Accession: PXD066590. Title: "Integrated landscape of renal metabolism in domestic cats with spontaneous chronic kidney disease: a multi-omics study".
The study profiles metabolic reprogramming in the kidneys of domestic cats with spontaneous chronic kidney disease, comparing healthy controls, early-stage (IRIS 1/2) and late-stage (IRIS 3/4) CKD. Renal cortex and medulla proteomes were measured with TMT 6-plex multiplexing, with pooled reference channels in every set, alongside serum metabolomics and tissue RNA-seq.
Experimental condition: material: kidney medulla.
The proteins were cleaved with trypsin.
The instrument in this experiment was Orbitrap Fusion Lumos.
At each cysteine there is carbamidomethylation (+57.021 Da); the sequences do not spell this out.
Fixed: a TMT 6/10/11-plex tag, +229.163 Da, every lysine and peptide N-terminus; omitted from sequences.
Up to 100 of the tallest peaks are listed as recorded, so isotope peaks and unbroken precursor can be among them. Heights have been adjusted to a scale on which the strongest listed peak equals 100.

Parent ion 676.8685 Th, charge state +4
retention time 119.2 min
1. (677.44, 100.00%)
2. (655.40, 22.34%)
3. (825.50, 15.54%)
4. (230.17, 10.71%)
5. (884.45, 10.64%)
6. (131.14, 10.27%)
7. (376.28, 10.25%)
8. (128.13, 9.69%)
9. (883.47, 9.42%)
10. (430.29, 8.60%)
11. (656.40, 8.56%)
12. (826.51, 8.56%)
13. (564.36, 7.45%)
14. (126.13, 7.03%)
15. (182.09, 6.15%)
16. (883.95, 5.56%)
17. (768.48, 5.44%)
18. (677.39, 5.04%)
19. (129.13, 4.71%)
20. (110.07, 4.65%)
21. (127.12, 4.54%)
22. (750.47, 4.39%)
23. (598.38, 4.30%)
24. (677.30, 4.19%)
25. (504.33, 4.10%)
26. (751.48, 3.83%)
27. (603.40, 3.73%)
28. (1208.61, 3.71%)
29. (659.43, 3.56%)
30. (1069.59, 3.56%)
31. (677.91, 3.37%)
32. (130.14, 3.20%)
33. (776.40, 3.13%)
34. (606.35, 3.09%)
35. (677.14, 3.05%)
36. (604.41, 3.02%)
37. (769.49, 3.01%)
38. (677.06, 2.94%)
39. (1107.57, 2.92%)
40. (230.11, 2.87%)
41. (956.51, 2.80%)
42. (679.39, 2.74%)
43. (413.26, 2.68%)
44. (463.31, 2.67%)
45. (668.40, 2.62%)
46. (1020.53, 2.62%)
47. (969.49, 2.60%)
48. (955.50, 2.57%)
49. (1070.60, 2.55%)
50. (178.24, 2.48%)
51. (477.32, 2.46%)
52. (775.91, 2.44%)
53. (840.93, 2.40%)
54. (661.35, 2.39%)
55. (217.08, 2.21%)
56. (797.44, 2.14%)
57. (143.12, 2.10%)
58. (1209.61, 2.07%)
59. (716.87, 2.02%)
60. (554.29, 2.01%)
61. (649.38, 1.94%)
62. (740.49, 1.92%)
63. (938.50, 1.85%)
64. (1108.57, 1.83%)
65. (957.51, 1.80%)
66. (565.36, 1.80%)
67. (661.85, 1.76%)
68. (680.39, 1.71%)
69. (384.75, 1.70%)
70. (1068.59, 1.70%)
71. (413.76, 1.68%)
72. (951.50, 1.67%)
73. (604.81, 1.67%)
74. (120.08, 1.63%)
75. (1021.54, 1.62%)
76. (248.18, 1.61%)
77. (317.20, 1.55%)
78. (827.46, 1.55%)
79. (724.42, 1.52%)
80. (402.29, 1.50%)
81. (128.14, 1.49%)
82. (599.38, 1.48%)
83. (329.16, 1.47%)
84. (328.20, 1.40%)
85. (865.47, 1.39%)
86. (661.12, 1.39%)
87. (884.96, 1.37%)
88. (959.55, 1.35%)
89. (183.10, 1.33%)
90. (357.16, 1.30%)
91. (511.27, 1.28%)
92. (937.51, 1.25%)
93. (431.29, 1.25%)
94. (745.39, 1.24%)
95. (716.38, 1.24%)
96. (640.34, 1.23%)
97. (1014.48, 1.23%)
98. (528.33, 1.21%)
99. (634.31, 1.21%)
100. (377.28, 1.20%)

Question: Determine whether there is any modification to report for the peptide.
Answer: No.

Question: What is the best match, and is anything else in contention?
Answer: SLPAGLGLSETQITSHGFDSTK
Match confidence: confident, 99%

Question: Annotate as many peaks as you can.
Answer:
* 655.40 = b5
* 825.50 = b7
* 230.17 = cleaved tag
* 884.45 = y14^2+ isotope
* 131.14 = reporter
* 376.28 = y1
* 128.13 = reporter
* 883.47 = y6
* 430.29 = b2
* 656.40 = b5 isotope
* 826.51 = b7 isotope
* 564.36 = y3
* 126.13 = reporter
* 883.95 = y14^2+
* 768.48 = b6
* 129.13 = reporter
* 110.07 = immonium H
* 127.12 = reporter
* 750.47 = b6-18
* 598.38 = b4
* 751.48 = b6-18 isotope
* 1208.61 = y9
* 130.14 = reporter
* 776.40 = y12^2+ isotope
* 769.49 = b6 isotope
* 1107.57 = y8
* 230.11 = int(TQ)
* 679.39 = y4
* 1020.53 = y7
* 477.32 = y2
* 775.91 = y12^2+
* 661.35 = y10^2+
* 217.08 = int(SE)
* 1209.61 = y9 isotope
* 716.87 = y11-17^2+
* 554.29 = y8^2+
* 740.49 = a6
* 1108.57 = y8 isotope
* 565.36 = y3 isotope
* 661.85 = y10^2+ isotope
* 680.39 = y4 isotope
* 604.81 = y9^2+
* 120.08 = immonium F
* 1021.54 = y7 isotope
* 317.20 = b1
* 402.29 = a2
* 128.14 = reporter
* 599.38 = b4 isotope
* 865.47 = y6-18
* 884.96 = y14^2+ 2nd isotope
* 431.29 = b2 isotope
* 716.38 = y11-18^2+
* 377.28 = y1 isotope